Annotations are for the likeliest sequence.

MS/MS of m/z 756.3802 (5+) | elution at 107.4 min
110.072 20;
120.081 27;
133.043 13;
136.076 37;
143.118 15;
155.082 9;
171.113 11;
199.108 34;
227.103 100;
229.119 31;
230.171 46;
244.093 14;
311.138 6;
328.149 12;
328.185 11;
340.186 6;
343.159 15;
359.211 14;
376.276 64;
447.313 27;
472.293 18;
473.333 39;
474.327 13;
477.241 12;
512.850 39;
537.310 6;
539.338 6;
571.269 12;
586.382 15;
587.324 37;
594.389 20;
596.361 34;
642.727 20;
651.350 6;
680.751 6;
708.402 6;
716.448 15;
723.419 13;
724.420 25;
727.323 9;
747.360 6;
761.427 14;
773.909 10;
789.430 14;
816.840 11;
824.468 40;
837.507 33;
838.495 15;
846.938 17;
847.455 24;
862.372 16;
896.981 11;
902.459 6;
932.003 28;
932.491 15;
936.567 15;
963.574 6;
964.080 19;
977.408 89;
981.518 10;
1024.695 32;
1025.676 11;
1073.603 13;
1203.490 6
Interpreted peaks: immonium H at 110.072, immonium C(cam) at 133.043, immonium Y at 136.076, whole tag at 230.171, int PET at 328.149, b1 at 359.211, y1 at 376.276, b2 at 472.293, y7++ at 537.310, y2 at 539.338, b3 at 587.324, y3 at 596.361, y9++ at 651.350, y4 at 724.420, b4 at 747.360, y11++ at 789.430, y5 at 837.507, y12++ at 846.938, b5 at 862.372, y14++ at 932.003, y6 at 936.567, b6 at 977.408, y15++ at 981.518, y17++ at 1073.603, b8 at 1203.490
Peptide candidates:
1. [+229.1629]-ELDC[+57.0215]DDPETEQAALVAVDYINNHVLQGYK[+229.1629] (0.99)
Formula: C159[13C]8H259N39[15N]2O56S
Theoretical neutral mass: 3776.8609 Da
Matched intensity: 44%
Protein: Alpha-2-HS-glycoprotein (AHSG, A0ABI7YYG7)
Residues: 29-57
Protein's organism: Felis catus

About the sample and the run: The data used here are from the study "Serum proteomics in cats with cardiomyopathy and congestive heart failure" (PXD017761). Organism(s): Felis catus. Experimental condition: material: serum. Enzymatic digestion was performed using trypsin. The mass spectrometer was Q Exactive.